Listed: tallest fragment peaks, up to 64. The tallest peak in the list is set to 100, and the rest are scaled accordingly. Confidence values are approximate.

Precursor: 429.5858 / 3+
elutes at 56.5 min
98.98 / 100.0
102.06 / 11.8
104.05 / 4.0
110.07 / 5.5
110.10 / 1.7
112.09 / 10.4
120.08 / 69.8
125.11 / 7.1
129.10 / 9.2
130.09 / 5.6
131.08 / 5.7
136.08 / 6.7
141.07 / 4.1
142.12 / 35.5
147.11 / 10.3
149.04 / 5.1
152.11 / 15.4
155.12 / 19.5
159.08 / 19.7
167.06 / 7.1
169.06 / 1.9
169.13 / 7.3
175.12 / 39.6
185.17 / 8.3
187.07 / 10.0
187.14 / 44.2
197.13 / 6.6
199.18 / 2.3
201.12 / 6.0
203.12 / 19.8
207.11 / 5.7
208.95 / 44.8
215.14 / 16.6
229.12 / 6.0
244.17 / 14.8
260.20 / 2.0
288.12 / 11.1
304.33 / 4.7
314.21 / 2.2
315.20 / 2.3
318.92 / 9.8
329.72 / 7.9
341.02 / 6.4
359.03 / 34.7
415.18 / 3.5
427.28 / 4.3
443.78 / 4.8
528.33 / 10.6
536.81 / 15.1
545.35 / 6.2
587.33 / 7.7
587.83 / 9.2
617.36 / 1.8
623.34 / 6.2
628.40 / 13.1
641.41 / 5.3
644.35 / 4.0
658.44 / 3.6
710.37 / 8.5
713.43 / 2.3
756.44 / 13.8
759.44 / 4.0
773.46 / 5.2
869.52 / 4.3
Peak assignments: 175.12 y1 +R; 545.35 y4 +TIR; 658.44 y5 +I; 329.72 y5 2+; 773.46 y6 +D; 443.78 y7 2+ +I; 536.81 y9 2+ +GE; 587.33 y10 2+ +T; 215.14 b2 +LT; 427.28 y3-NH3; 528.33 y4-NH3; 641.41 y5-NH3; 756.44 y6-NH3; 869.52 y7-NH3; 197.13 b2-H2O; 187.14 a2; 244.17 a3; 288.12 internal TGE; 415.18 internal GEID; 102.06 Imm-E; 112.09 Imm-R-NH3; 587.83 y10 2+ M+1
Top candidate: LTGEIDITIRR
Estimated confidence: 99%
Modifications: none; Elemental formula: C55H99N17O18; Precursor error: +0.1 ppm; Backbone bonds with an ion: 7 of 10; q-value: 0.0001; Measured neutral mass: 1285.736 Da

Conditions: Peptides were produced with trypsin as the protease. For these measurements the instrument was Q Exactive.